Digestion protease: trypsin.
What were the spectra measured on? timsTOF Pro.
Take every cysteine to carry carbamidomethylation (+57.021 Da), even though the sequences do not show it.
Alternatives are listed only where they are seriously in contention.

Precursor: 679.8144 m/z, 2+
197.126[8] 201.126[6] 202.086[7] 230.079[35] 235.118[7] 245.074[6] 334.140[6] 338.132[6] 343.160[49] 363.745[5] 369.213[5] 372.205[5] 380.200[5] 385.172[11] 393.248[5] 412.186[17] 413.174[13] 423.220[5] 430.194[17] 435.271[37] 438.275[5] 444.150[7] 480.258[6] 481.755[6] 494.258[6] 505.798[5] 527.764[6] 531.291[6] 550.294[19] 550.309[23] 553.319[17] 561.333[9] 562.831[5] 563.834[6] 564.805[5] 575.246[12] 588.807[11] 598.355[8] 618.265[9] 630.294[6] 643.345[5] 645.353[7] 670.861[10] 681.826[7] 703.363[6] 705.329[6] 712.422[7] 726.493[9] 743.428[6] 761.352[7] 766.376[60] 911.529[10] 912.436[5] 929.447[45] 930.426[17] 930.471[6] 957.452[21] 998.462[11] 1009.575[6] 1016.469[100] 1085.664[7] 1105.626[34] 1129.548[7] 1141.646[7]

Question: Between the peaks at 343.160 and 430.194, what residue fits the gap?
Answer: The step is 87.034; serine (S) has residue mass 87.032 and matches it.

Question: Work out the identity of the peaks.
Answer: 201.126 is internal LS, 202.086 is a2, 230.079 is b2, 245.074 is internal EN(deam), 338.132 is internal SYS, 343.160 is b3, 412.186 is b4-18, 413.174 is b4-17, 430.194 is b4, 435.271 is y3, 550.294 is y4, 575.246 is b5-18, 766.376 is y6, 929.447 is y7, 998.462 is y8-18, 1016.469 is y8, 1129.548 is y9

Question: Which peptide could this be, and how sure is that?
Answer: NDLSYSEN(deam)FLR
Confidence: 99%

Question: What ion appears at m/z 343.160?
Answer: Peak at m/z 343.160, assigned b3: the first 3 residues (NDL), charge 1+.

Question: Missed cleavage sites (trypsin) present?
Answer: Count: 0.